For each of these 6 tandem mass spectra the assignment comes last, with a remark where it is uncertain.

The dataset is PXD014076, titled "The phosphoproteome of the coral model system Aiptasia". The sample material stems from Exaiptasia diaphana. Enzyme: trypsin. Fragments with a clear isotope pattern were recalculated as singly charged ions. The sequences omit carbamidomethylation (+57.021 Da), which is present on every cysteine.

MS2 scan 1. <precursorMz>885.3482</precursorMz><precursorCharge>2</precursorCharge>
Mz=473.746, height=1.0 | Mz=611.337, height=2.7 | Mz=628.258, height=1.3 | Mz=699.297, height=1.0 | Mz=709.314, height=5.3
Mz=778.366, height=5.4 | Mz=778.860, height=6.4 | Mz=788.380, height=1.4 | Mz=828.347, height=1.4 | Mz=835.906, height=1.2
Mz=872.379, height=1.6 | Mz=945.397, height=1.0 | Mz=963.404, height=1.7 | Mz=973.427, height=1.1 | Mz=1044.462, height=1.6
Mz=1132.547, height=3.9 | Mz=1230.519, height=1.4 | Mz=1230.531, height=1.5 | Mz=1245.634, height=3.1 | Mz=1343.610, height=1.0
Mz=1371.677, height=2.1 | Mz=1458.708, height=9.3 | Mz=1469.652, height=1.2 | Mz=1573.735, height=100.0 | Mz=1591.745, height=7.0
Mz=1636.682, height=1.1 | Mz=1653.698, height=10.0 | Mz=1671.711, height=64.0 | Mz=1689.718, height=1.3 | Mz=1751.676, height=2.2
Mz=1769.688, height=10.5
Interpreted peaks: 709.314 (y6), 872.379 (y7), 973.427 (y8), 1044.462 (y9), 1230.531 (y11), 1343.610 (y12), 611.337 (y6-H3PO4), 473.746 (y9-H3PO4(2+)), 1132.547 (y11-H3PO4), 1245.634 (y12-H3PO4), 1469.652 (y14-H3PO4), 628.258 (b7-H3PO4), 699.297 (b8-H3PO4), 963.404 (b10-H3PO4), 1769.688 (parent)
Plausible peptides:
1. DSGS(ph)IGEATYPGRGS(ph)R (toss-up)
2. DS(ph)GSIGEATYPGRGS(ph)R (long shot)
The fragments leave the site open.
Protein: G-protein coupled receptors family 1 profile domain-containing protein (A0A913X7H3) | Protein positions: 358-373

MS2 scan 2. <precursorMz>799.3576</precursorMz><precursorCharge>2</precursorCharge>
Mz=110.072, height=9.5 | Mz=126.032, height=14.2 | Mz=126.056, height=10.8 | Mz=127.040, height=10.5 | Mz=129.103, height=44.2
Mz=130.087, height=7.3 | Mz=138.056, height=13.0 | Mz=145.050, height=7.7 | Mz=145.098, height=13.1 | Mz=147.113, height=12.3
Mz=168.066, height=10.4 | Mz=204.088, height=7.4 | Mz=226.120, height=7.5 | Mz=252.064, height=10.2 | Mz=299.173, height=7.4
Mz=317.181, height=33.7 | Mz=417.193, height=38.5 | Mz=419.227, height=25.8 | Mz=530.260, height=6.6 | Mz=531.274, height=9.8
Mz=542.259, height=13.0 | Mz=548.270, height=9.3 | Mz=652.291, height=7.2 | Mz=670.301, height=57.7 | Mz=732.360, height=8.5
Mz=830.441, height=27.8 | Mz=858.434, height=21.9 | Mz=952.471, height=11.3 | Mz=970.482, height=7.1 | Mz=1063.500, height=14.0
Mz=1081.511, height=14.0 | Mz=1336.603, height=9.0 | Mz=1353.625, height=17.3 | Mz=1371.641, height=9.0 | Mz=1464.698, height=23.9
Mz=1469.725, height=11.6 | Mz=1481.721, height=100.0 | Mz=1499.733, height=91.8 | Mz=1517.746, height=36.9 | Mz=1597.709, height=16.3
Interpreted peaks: 147.113 (y1), 419.227 (y4), 548.270 (y5), 830.441 (y8), 417.193 (b3), 129.103 (y1-H2O), 130.087 (y1-NH3), 530.260 (y5-H2O), 670.301 (b6-H3PO4), 952.471 (b9-H3PO4), 1081.511 (b10-H3PO4), 1353.625 (b13-H3PO4), 1597.709 (parent)
Plausible peptides:
1. RMEPSS(ph)PGKETGNK (likely)
2. RMEPS(ph)SPGKETGNK (long shot)
The fragments leave the site open.
Protein: Uncharacterized protein (A0A913YDW3) | Protein positions: 314-327

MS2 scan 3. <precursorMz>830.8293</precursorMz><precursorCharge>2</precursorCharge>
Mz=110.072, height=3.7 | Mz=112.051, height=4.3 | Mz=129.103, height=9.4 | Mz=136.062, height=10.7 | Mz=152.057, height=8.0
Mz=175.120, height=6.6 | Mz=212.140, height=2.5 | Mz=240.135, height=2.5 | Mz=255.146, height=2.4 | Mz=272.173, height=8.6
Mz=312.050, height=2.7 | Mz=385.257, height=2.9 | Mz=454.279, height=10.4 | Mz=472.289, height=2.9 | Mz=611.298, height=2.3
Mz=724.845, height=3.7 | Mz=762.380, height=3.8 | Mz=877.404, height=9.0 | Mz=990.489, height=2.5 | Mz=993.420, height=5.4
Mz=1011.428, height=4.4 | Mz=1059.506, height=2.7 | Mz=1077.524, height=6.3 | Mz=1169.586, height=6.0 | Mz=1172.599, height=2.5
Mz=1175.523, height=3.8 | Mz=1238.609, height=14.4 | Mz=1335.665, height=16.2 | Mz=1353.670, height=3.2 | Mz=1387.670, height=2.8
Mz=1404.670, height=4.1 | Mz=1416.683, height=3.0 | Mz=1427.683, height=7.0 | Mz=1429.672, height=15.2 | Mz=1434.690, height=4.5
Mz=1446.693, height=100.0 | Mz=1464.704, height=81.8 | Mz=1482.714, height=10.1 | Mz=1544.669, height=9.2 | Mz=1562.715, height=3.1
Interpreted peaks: 175.120 (y1), 272.173 (y2), 385.257 (y3), 255.146 (y2-NH3), 454.279 (y4-H3PO4), 1169.586 (y10-H3PO4), 1011.428 (b9-H3PO4), 110.072 (imm H)
Plausible peptides:
1. EPS(ph)YHGSRDS(ph)LPR (likely)
2. EPS(ph)YHGS(ph)RDSLPR (long shot)
3. EPSYHGS(ph)RDS(ph)LPR (long shot)
The fragments leave the site open.
Protein: G-protein coupled receptors family 1 profile domain-containing protein (A0A913X7H3) | Protein positions: 471-483

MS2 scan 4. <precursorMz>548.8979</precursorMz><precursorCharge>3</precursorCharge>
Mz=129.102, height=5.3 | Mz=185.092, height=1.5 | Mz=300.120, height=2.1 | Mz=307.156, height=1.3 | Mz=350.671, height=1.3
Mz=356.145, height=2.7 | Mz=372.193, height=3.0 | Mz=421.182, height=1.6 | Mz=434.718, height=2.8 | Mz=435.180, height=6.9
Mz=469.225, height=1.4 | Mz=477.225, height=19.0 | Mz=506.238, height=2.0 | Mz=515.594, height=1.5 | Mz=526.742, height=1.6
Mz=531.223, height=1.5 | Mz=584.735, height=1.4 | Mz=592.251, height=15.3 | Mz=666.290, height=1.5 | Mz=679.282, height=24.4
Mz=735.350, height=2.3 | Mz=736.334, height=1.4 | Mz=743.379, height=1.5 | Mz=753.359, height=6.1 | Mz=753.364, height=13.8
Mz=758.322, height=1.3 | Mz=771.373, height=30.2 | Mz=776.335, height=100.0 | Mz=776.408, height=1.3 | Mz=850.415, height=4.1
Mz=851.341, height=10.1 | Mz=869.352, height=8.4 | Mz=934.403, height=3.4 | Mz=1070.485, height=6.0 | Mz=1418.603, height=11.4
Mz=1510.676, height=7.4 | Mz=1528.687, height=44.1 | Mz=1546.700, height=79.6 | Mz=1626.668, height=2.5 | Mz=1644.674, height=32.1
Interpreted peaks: 477.225 (y5), 592.251 (y6), 679.282 (y7), 776.335 (y8), 934.403 (y10), 356.145 (b6(2+)), 869.352 (b8), 435.180 (b8(2+)), 584.735 (b11(2+)), 758.322 (y8-H2O), 666.290 (y14-H3PO4(2+)), 1418.603 (y15-H3PO4), 307.156 (b6-H3PO4(2+)), 350.671 (b7-H3PO4(2+)), 771.373 (b8-H3PO4), 851.341 (b8-H2O), 434.718 (b9-H3PO4(2+)), 1070.485 (b11-H3PO4), 1644.674 (parent), 185.092 (int PS), 300.120 (int PSD)
Plausible peptides:
1. KSS(ph)RGDSAPSDGGGMR (very likely)
2. KS(ph)SRGDSAPSDGGGMR (long shot)
The fragments leave the site open.
Explained intensity: 61% | Bonds covered: 5 of 15 | Protein: WH1 domain-containing protein (A0A913Y6Y7) | Protein positions: 277-292

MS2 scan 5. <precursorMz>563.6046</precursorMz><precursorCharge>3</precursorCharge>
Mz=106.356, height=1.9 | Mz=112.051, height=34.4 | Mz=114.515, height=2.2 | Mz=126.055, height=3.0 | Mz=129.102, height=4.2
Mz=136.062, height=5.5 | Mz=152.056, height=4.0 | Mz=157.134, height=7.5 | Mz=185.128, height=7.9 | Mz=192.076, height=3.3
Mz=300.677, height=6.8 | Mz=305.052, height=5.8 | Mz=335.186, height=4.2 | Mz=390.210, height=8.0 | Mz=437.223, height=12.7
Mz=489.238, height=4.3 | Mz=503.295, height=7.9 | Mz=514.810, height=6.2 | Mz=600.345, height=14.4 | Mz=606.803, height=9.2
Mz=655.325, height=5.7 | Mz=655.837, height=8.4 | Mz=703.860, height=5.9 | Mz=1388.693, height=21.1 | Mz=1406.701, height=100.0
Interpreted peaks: 390.210 (y3), 503.295 (y4), 600.345 (y5), 300.677 (y5(2+)), 185.128 (b2), 335.186 (y6-H3PO4(2+)), 606.803 (y13-H3PO4(2+)), 655.325 (y14-H3PO4(2+)), 1406.701 (y15-H3PO4), 703.860 (y15-H3PO4(2+)), 157.134 (a2)
Plausible peptides:
1. LAPPPGSSGSAS(ph)PLSQR (likely)

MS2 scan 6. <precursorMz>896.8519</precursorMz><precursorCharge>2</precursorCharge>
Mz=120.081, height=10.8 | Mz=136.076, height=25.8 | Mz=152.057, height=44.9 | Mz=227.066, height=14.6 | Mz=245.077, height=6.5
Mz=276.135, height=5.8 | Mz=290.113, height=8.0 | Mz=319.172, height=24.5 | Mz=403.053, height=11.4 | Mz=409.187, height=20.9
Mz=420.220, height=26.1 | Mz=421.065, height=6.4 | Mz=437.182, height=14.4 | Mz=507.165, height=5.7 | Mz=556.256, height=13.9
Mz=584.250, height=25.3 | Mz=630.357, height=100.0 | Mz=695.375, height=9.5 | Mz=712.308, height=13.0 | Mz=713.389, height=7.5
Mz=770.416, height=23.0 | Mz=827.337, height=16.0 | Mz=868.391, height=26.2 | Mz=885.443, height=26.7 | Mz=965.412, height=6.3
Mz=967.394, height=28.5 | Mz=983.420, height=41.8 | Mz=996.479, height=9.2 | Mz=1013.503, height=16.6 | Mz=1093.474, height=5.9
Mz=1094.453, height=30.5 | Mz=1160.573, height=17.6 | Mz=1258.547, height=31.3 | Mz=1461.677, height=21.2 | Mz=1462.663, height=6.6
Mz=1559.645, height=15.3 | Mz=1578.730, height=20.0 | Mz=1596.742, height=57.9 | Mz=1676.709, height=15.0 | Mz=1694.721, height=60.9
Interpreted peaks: 319.172 (y3), 420.220 (y4), 630.357 (y6), 868.391 (y8), 983.420 (y9), 1258.547 (y11), 713.389 (y7-H3PO4), 770.416 (y8-H3PO4), 885.443 (y9-H3PO4), 965.412 (y9-H2O), 1013.503 (y10-H3PO4), 1093.474 (y10-H2O), 1094.453 (y10-NH3), 1160.573 (y11-H3PO4), 290.113 (b3-H3PO4), 437.182 (b4-H3PO4), 584.250 (b5-H3PO4), 712.308 (b6-H3PO4), 827.337 (b7-H3PO4), 276.135 (int FQ), 120.081 (imm F), 136.076 (imm Y)
Plausible peptides:
1. YS(ph)GFFQDGT(ph)PLTGSR (near certain)
Explained intensity: 58% | Bonds covered: 6 of 14